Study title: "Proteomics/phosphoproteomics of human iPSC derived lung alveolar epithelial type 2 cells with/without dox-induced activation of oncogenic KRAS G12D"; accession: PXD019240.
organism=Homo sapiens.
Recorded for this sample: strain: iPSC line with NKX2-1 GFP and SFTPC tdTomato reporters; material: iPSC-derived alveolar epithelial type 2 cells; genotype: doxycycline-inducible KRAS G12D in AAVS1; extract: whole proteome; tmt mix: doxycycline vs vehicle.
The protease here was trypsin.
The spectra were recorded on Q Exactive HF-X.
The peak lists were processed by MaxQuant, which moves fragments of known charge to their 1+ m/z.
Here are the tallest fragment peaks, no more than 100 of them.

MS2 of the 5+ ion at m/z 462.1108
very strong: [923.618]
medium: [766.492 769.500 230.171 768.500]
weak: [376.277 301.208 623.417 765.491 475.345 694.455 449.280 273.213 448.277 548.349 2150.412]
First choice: [TMT6plex]-K[TMT6plex]K[TMT6plex]NAK[TMT6plex]PLSFK[TMT6plex] (60%); else anything else (40%)
Fragment annotation: 230.17 cleaved tag; 376.28 y1+